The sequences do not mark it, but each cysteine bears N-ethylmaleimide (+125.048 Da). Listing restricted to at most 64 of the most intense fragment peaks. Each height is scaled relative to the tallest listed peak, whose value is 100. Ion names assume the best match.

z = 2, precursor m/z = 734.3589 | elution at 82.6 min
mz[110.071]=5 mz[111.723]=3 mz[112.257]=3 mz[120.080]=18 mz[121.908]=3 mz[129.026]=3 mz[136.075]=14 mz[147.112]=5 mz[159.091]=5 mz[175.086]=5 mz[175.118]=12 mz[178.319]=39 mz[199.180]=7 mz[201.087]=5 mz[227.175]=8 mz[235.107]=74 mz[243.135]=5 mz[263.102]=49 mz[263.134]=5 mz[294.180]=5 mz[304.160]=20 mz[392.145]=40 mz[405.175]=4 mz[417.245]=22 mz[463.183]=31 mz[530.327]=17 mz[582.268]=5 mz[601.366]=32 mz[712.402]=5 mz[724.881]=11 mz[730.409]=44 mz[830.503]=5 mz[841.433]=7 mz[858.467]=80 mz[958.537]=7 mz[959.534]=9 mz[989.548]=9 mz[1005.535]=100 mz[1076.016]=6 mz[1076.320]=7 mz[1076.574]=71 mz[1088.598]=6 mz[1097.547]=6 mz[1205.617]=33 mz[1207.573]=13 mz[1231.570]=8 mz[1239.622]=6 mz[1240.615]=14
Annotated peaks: y1 +R (175.118); y2 +E (304.160); y3 +L (417.245); y4 +L (530.327); y5 +A (601.366); y6 +E (730.409); y7 +Q (858.467); y8 +F (1005.535); y9 +A (1076.574); y10 +E (1205.617); b2 +DF (263.102); b3 +E (392.145); b4 +A (463.183); y6-H2O (712.402); y7-NH3 (841.433); a2 (235.107); int LL-CO (199.180); int EA (201.087); int LL (227.175); int LE (243.135); int FQE (405.175); immonium F (120.080)
Sequence: DFEAFQEALLER - 99%
Modified residues: none
Elemental formula: C66H98N16O22
Monoisotopic mass: 1466.7042 Da
Precursor mass error: -0.6 ppm
Intensity explained: 77%
Backbone bonds with an ion: 10 of 11
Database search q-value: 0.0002
Order not shown by the fragments: D1-F2

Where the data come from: The study's record names Yarrowia lipolytica and Rhodotorula toruloides. Recorded for this sample: strain: IFO0880; material: cells; method: label-free data-dependent acquisition, Orbitrap Fusion Lumos. The protease here was trypsin. Tandem mass spectra were obtained by HCD.